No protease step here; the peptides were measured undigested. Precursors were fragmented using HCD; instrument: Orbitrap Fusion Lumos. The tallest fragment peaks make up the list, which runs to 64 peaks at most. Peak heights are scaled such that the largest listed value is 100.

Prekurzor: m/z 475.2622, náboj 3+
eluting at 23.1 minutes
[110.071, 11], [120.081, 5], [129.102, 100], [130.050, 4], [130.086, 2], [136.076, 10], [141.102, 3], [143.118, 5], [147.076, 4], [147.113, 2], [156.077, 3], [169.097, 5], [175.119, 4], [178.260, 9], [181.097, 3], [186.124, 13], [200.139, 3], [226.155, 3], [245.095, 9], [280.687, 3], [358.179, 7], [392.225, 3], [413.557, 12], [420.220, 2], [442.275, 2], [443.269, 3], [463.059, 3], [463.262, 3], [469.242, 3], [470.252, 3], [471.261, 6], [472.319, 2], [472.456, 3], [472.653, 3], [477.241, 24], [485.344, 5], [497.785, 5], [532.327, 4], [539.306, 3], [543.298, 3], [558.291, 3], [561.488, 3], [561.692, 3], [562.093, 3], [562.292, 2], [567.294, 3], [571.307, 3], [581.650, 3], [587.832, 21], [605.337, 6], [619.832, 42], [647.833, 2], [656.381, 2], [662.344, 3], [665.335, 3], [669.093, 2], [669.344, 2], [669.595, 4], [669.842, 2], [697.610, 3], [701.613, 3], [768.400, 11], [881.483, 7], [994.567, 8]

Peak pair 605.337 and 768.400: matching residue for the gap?
The residue mass of tyrosine (Y) is 163.063, which matches the gap of 163.063.

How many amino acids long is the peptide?
Length: 13 residues.

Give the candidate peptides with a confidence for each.
- GKPM[+15.9949]IIYKGGTSR 0.99

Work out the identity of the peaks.
ion	m/z
y11^2+	619.832
y5	477.241
y11-64^2+	587.832
b2	186.124
y11^3+	413.557
y7	768.400
imm. Y	136.076
y9	994.567
int(PM[+15.9949]I)	358.179
y8	881.483
y6	605.337
int(PM[+15.9949]II)	471.261
b2-17	169.097
y9^2+	497.785
y1	175.119
b5	543.298
y10-64^2+	539.306
y10^2+	571.307
y4	420.220
b6	656.381